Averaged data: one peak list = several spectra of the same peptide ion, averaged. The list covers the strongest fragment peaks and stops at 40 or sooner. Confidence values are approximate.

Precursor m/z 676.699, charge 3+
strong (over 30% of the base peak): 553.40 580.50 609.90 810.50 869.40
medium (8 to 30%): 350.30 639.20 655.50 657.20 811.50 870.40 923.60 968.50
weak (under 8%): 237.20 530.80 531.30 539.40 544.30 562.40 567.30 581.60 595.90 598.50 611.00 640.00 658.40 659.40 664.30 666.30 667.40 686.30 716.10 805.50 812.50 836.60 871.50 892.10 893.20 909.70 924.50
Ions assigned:
598.50,y5
810.50,y7 +PD
923.60,y8 +L
530.80,y9++ +H
580.50,y10++ +V
909.70,y16++
657.20,b6
869.40,b8 +PD
968.50,b9 +V
553.40,b10++ +H
609.90,b11++ +L
716.10,b13++ +PD
893.20,b16++ +IQL
544.30,b10-H2O++
639.20,y17+++ or b6-H2O
811.50,y7 13C
870.40,b8 13C
924.50,y8 13C
Best candidate: IPEM[Oxidation]AVPDVHLPDIQLPK (prob. 99%)
Calculated mass: 2027.0761 Da
Source protein: Periaxin (Prx, Q63425)
Location: 513-530

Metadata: The sample was prepared from Rattus norvegicus. The peptide ions were fragmented by CID. Fragment m/z values are accurate only to about 0.5.